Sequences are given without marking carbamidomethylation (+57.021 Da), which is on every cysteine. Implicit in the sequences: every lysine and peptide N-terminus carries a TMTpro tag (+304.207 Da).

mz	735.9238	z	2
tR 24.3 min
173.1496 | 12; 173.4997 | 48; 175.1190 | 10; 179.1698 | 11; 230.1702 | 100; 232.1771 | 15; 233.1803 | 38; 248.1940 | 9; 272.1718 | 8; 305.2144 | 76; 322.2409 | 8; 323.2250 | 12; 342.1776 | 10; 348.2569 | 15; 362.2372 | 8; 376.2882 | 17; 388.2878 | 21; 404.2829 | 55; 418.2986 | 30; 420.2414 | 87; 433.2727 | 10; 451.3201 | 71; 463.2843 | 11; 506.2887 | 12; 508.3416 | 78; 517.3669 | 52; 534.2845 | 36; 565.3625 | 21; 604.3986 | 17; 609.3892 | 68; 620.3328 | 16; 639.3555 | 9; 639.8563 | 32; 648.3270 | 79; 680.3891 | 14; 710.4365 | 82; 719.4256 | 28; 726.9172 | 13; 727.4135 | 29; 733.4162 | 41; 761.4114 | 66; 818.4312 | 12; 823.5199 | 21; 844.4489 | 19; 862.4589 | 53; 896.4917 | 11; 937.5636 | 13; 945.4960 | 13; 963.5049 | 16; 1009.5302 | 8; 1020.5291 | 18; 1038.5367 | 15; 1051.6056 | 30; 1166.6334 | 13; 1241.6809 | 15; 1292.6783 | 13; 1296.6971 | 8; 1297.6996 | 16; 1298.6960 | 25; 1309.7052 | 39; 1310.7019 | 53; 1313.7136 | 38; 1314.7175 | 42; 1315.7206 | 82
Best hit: DNNLTTGK
Assignment confidence: 80%
Other contenders: DNNITTGK, 20%
Mass alone cannot separate the I and L versions.
Precursor neutral mass: 1469.833 Da
Annotated peaks, assuming the first:
305.21,tag ion
342.18,NNL internal
420.24,b1
451.32,y1
506.29,a2
508.34,y2
534.28,b2
609.39,y3
620.33,a3
648.33,b3
710.44,y4
726.92,precursor-H2O++
727.41,precursor-NH3++
733.42,a4
761.41,b4
823.52,y5
844.45,b5-H2O
862.46,b5
937.56,y6
945.50,b6-H2O
963.50,b6
1020.53,b7
1051.61,y7

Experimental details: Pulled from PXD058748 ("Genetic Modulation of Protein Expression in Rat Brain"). Species sampled: Rattus norvegicus. Sample conditions: material: whole brain. The proteins underwent trypsin digestion. Measured on Orbitrap Fusion (HCD).